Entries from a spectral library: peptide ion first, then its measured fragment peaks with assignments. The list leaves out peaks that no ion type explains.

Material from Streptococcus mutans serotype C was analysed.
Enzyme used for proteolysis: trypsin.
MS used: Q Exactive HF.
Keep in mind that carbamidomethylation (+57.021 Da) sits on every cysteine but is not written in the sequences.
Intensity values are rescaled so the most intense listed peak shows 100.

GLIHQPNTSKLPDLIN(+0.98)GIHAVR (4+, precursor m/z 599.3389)
-----
171.112:15 [b2+]
175.119:13 [y1+]
185.092:8 [internal-PD-CO]
213.087:36 [internal-PD]
216.134:7 [internal-SK]
241.645:19 [y4++]
251.150:6 [internal-IH]
266.124:16 [internal-HQ]
326.170:39 [internal-LPD]
326.697:9 [y6++]
345.224:16 [y3+]
379.207:6 [internal-IHQ]
384.211:13 [y7++]
393.258:7 [a4+]
402.559:7 [y11+++]
421.254:13 [b4+]
440.754:7 [y8++]
482.284:20 [y4+]
549.314:29 [b5+]
603.336:13 [y11++]
641.358:6 [internal-PNTSKL]
652.390:30 [y6+]
701.374:6 [b13++]
749.400:7 [b14-NH3++]
750.390:10 [y7-NH3+]
767.415:100 [y7+]
861.453:7 [b8+]
880.499:27 [y8+]
930.480:5 [b9-H2O+]
948.490:11 [b9+]
993.581:10 [y9+]
1076.581:6 [b10+]
1108.602:9 [y10+]
1205.659:12 [y11+]
-----
Match confidence: confident

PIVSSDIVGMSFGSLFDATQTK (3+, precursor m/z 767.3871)
-----
173.129:10 [internal-SL-CO]
183.149:42 [a2+]
201.069:4 [internal-MS-H2O]
201.123:5 [internal-SL]
207.112:35 [internal-SF-CO]
211.143:37 [b2+]
219.080:4 [internal-MS]
230.114:5 [internal-TQ]
235.107:21 [internal-SF]
248.159:29 [y2+]
258.091:26 [internal-GMS-H2O]
263.102:5 [internal-FD]
274.119:10 [internal-SFG-H2O]
276.101:4 [internal-GMS]
290.097:4 [internal-SSD]
292.129:10 [internal-SFG]
310.211:25 [b3+]
358.208:13 [y3-H2O+]
359.195:15 [y3-NH3+]
376.219:11 [y3+]
379.233:4 [b4-H2O+]
389.165:5 [internal-VSSD]
397.242:9 [b4+]
403.182:12 [internal-SSDI]
477.269:27 [y4+]
530.293:9 [y5-H2O+]
548.304:42 [y5+]
581.290:15 [b6-H2O+]
599.301:70 [b6+]
663.330:51 [y6+]
694.370:10 [b7-H2O+]
712.388:52 [b7+]
792.383:11 [y7-H2O+]
810.398:100 [y7+]
850.459:5 [b9-H2O+]
868.479:44 [b9+]
923.488:31 [y8+]
1010.518:27 [y9+]
1049.518:10 [y10-H2O+]
1067.532:73 [y10+]
1196.590:5 [y11-H2O+]
1214.592:26 [y11+]
1301.636:19 [y12+]
1489.700:5 [y14+]
1490.709:8 [y14+ isotope]
-----
Match confidence: confident